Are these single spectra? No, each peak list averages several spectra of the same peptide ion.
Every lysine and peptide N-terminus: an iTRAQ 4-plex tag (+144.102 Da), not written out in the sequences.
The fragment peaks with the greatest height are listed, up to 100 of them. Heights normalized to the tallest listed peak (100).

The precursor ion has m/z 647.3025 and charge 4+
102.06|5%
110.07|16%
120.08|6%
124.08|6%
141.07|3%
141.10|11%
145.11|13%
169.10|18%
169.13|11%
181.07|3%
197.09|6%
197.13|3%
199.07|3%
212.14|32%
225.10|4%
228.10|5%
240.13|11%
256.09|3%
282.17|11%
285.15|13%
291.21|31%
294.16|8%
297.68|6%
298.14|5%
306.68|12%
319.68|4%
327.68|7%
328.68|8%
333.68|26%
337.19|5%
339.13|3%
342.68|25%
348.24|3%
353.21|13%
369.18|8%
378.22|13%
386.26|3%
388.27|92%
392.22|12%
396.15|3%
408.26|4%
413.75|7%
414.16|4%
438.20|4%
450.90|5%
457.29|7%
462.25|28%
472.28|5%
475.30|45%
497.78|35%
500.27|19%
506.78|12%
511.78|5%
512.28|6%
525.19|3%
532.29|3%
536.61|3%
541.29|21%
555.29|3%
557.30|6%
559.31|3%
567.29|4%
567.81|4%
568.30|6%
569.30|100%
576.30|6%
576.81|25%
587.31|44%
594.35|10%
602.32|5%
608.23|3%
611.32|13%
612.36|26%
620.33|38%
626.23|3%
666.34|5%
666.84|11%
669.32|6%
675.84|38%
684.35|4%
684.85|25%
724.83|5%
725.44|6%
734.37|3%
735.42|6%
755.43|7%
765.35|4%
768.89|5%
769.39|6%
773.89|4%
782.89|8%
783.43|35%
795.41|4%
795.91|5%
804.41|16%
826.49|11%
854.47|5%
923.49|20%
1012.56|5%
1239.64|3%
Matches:
* HAFSPVAS[Phospho]VESAS[Phospho]GETLHSPK - 0.95
Formula: C101[13C]6H170N28[15N]2O40P2 | Theoretical neutral mass: 2585.1808 Da | Organism: Mus musculus | Order not fixed by the main ion series: S8-E10, S11-S13, G14-E15
Matched peaks: 102.06 = Imm-E | 110.07 = Imm-H | 120.08 = Imm-F | 145.11 = intact tag | 169.13 = int. PV-CO | 197.13 = int. PV | 225.10 = int. HS | 282.17 = b1 | 285.15 = b4-H2O^2 | 291.21 = y1 | 294.16 = b4^2 | 297.68 = y4-H2O^2 | 306.68 = y4^2 | 333.68 = b5-H2O^2 | 342.68 = b5^2 | 353.21 = b2 | 388.27 = y2 | 392.22 = b6^2 | 413.75 = y6^2 | 457.29 = y3-H2O | 462.25 = b8-H3PO4^2 | 472.28 = a3 | 475.30 = y3 | 500.27 = b3 | 506.78 = y8^2 | 511.78 = b9-H3PO4^2 | 512.28 = b9-H3PO4^2 M+1 | 541.29 = y9-H3PO4^2 | 559.31 = a4 | 569.30 = b4-H2O | 576.30 = b10-H3PO4^2 | 576.81 = y10-H3PO4^2 | 587.31 = b4 | 594.35 = y4-H2O | 612.36 = y4 | 620.33 = y11-H3PO4^2 | 666.34 = b5-H2O | 669.32 = y11^2 | 684.35 = b5 | 684.85 = y12-H3PO4^2 | 724.83 = y12-H2O^2 | 725.44 = y5 | 734.37 = y13-H3PO4^2 | 755.43 = a6 | 783.43 = b6 | 826.49 = y6 | 854.47 = b7 | 923.49 = b8-H3PO4 | 1012.56 = y8 | 1239.64 = y11-H3PO4

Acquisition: Derived from Mus musculus. Fragmentation was carried out by HCD.